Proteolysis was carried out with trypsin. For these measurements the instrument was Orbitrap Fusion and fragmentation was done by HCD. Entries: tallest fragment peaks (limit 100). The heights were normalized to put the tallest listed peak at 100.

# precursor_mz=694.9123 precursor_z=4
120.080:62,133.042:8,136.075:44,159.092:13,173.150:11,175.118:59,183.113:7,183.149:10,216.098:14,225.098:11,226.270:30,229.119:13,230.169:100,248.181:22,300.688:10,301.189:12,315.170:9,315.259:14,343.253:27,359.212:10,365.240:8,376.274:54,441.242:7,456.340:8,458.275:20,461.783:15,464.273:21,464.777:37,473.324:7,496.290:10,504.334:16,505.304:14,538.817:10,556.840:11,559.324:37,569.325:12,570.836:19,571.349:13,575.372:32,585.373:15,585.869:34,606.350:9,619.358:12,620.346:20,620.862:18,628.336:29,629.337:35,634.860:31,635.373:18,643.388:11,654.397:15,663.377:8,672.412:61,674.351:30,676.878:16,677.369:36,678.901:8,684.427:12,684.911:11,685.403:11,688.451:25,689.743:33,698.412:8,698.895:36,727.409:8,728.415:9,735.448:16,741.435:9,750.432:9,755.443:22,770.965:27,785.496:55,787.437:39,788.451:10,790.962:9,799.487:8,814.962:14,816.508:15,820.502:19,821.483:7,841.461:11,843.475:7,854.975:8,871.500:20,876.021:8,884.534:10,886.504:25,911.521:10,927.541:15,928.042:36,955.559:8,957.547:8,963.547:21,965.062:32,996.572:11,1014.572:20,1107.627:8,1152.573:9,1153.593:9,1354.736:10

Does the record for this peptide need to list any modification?
Yes. To report: a TMT 6/10/11-plex tag on the N-terminus and a TMT 6/10/11-plex tag on K14.

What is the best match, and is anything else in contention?
[TMT6plex]-EVTLIHSQVALADK[TMT6plex]ELLPSVR
Assignment confidence: confident

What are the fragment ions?
- y1, 175.118
- tag ion, 230.169
- b1, 359.212
- y4-NH3, 441.242
- b2, 458.275
- b6^2, 461.783
- b7-H2O^2, 496.290
- b7^2, 505.304
- b3, 559.324
- b8^2, 569.325
- y5, 571.349
- y8^2, 585.869
- y9^2, 643.388
- b4-H2O, 654.397
- b4, 672.412
- y10^2, 678.901
- y6, 684.427
- b15^3, 698.412
- y11^2, 735.448
- y12^2, 770.965
- b5, 785.496
- y13^2, 820.502
- y14-NH3^2, 876.021
- y14^2, 884.534
- y15^2, 928.042
- y16^2, 996.572

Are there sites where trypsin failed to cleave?
The enzyme failed to cut after K14, giving a count of 1.

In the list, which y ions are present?
y1, y5, y6, y8, y9, y10, y11, y12, y13, y14, y15 and y16.

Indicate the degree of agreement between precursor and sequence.
The error is -2.3 ppm, given a calculated m/z of 694.9139.